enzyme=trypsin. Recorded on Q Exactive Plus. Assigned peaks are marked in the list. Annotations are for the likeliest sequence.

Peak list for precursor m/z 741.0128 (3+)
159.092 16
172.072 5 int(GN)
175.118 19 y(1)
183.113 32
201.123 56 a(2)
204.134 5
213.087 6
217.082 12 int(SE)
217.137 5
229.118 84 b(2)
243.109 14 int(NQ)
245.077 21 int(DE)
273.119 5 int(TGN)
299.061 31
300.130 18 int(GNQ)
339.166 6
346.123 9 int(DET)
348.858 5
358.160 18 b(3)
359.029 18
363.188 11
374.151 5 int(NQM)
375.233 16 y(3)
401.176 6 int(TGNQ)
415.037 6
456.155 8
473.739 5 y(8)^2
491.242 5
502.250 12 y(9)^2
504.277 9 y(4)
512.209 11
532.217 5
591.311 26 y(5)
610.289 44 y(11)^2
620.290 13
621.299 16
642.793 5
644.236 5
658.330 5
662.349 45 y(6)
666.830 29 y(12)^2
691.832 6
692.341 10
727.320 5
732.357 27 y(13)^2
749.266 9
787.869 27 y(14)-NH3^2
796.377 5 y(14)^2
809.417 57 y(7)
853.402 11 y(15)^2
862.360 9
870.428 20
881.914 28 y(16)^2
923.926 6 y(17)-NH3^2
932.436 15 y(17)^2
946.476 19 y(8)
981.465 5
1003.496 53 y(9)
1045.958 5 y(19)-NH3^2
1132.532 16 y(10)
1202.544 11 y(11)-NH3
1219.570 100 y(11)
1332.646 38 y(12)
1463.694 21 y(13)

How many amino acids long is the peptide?
Peptide length = 20 residues.

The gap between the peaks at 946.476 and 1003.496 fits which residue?
It works out to 57.020, which fits glycine (G) (residue mass 57.021).

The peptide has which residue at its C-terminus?
Residue: arginine (R).

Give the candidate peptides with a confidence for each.
1. LDETGNQMISEGHFASESIR (99%)